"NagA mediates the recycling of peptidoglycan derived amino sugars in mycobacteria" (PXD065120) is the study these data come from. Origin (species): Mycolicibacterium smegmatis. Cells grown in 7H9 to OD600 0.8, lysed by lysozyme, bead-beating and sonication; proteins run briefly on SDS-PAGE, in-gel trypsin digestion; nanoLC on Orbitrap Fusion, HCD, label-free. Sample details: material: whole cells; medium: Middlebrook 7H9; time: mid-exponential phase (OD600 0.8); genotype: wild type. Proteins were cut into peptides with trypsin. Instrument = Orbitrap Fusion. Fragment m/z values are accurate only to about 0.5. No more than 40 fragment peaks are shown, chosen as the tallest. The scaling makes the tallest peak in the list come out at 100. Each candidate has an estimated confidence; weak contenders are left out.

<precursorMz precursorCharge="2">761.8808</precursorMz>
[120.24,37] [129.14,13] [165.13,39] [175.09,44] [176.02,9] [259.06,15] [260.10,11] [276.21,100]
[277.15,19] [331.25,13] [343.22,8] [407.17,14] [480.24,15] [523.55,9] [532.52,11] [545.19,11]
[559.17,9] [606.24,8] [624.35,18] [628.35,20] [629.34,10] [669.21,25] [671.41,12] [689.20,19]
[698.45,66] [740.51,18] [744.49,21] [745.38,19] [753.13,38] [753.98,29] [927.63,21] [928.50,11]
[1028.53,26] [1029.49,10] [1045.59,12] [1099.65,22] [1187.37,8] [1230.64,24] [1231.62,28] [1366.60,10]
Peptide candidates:
- FQMATGQLSNNRR, secure, 99%
Chemical formula: C62H103N23O20S | Theoretical neutral mass: 1521.7470 Da | Precursor mass error: +0.0 ppm | Bonds covered: 6 of 12 | Protein: Large ribosomal subunit protein uL29 (rpmC, A0QSD9) | Protein positions: 34-46 | Protein's organism: Mycolicibacterium smegmatis | Order taken from the database: F1-Q2, T5-S9
Matched peaks: 175.09 [y1], 259.06 [b2-NH3], 276.21 [b2], 331.25 [y2], 407.17 [b3], 523.55 [y9(2+)], 559.17 [y4], 624.35 [y11(2+)], 628.35 [y5-H2O], 753.13 [prec-H2O(2+)], 1028.53 [y9-NH3], 1029.49 [y9-NH3 M+1], 1045.59 [y9], 1099.65 [y10-NH3], 1230.64 [y11-NH3]